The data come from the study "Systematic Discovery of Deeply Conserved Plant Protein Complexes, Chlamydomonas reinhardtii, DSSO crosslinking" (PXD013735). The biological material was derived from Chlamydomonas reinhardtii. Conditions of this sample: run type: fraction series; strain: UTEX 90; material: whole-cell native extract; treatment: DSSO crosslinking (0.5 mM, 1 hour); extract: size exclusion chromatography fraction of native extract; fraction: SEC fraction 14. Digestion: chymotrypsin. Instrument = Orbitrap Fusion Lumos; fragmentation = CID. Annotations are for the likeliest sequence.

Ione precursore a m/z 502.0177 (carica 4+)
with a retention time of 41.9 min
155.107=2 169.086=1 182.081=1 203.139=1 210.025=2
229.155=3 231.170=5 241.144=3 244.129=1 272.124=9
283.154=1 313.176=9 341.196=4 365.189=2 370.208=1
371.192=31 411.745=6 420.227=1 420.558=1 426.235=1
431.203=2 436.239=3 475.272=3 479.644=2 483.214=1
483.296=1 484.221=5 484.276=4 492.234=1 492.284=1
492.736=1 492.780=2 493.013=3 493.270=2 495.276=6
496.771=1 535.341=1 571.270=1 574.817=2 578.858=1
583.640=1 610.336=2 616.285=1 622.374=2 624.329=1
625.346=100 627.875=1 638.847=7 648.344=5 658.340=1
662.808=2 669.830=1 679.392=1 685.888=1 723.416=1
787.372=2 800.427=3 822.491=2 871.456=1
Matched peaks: 574.817 -> y11 2+, 610.336 -> y12 2+, 638.847 -> y13 2+, 426.235 -> y13 3+, 616.285 -> b5, 365.189 -> b6 2+
Putative IDs:
* ERMAQIGASSAESRASKIL | 90%
Precursor error: -0.3 ppm; Explained intensity: 6%; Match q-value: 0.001; From protein: ABC transporter domain-containing protein (CHLRE_01g034950v5, A0A2K3E754); Species: Chlamydomonas reinhardtii